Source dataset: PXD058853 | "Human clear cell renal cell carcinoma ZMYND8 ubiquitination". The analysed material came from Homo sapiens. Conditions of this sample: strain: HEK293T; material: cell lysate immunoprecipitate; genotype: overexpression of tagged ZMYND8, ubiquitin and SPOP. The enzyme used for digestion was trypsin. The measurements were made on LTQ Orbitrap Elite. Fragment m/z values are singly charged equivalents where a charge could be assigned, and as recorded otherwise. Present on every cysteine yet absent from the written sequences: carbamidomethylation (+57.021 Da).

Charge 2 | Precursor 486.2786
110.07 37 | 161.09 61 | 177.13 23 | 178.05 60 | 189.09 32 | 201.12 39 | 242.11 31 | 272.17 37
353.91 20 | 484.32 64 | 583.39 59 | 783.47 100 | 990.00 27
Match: TSAEVIVPR
Posterior probability: 99%
PTMs: none
Molecular formula: C42H74N12O14
Monoisotopic mass: 970.5447 Da
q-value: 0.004
Source protein: Insulin-like growth factor 2 mRNA-binding protein 2 (IGF2BP2, Q9Y6M1)
Position in protein: 539-547
Taxon: Homo sapiens
Observed mass: 970.543 Da
Specificity: one end was not made by the enzyme
Stretches of unproven order: T1-S2, A3-E4, I6-V7, P8-R9
Peak assignments:
161.09,a2
189.09,b2
242.11,b3-H2O
272.17,y2
484.32,y4
583.39,y5
783.47,y7